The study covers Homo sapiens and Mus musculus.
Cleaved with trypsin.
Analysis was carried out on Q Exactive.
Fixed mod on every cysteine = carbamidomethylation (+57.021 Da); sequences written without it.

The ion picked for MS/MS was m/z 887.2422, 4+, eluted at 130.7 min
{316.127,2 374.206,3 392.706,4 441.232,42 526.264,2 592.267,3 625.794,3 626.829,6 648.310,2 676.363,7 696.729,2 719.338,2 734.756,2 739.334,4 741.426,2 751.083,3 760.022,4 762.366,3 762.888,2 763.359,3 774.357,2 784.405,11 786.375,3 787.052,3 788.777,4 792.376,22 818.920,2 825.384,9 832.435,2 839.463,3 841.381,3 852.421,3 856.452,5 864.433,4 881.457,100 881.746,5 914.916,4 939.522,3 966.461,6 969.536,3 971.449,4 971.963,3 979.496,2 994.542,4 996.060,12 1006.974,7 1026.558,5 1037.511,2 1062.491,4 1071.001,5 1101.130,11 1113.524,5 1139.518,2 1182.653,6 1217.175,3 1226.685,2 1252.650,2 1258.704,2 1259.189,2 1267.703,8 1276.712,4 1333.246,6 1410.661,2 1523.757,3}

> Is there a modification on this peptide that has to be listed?
Modifications to report: none.

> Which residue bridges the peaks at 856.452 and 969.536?
The peaks are 113.084 apart, matching leucine or isoleucine (L/I) with residue mass 113.084.

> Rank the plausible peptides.
IKREVDDLGPEVGDIKIIPLYSTLPPQQQQR
Estimated confidence: 99%

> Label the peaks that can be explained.
int PLY 374.206, y6++ 392.706, y7++ 441.232, b11++ 626.829, b12++ 676.363, b19+++ 696.729, b6 741.426, y6 784.405, b21+++ 788.777, b7 856.452, y7-NH3 864.433, y7 881.457, b17++ 939.522, b8 969.536, y8 994.542, b18++ 996.060, b9 1026.558, b20++ 1101.130, b21++ 1182.653, b22-H2O++ 1217.175, b11 1252.650, b23-H2O++ 1267.703, b23++ 1276.712, b24++ 1333.246, b14 1523.757

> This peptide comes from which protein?
ATP-dependent RNA helicase DHX15 (DHX15, O43143, Homo sapiens), residues 369 to 399 (shared; other genes: 1).